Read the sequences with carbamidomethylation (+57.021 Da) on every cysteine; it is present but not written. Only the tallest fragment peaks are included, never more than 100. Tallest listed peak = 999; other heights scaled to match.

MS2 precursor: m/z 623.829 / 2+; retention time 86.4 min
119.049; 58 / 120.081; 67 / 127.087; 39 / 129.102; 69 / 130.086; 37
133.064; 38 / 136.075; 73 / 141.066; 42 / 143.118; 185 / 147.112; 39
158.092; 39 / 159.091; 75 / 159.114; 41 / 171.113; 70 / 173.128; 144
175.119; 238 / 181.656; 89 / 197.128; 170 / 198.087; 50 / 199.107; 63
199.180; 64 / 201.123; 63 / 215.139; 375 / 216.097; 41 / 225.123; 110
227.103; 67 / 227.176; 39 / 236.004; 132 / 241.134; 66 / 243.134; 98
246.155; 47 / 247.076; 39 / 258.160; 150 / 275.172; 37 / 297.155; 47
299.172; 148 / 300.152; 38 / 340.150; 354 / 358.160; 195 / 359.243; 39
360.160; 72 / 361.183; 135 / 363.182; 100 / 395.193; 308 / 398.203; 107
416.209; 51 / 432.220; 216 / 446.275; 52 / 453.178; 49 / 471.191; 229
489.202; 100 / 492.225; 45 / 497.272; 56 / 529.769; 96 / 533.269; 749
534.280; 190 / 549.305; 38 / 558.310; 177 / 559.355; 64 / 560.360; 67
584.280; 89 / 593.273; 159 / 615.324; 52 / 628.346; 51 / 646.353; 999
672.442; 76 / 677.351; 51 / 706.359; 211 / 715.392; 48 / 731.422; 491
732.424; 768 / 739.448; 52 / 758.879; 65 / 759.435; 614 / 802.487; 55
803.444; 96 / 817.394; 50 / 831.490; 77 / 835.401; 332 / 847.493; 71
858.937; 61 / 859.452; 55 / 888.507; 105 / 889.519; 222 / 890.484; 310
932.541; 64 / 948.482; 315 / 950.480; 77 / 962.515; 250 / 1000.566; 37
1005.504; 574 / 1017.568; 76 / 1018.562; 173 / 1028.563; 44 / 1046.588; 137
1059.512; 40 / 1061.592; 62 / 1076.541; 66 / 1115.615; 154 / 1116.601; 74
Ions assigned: {"175.119": "y1+ +R", "363.182": "y3+ +GM", "492.225": "y4+ +E", "593.273": "y5+ +T", "706.359": "y6+ +L", "835.401": "y7+ +E", "948.482": "y8+ +L", "1076.541": "y9+ +Q", "171.113": "b2+ +GL", "299.172": "b3+ +Q", "158.092": "y1-NH3+", "817.394": "y7-H2O+", "1059.512": "y9-NH3+", "529.769": "y9-H2O++", "143.118": "a2+"}
Suggested sequence: GLQLELTEGMR - 99%
Chemical formula: C52H91N15O18S | Intensity explained: 15% | Cleavages seen: 8 of 10 | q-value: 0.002 | Protein's organism: Mycobacterium tuberculosis | Precursor neutral mass: 1245.643 Da

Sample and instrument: The analysed material came from Mycobacterium tuberculosis H37Rv. Proteins were proteolysed with trypsin. Data were collected on Orbitrap Eclipse.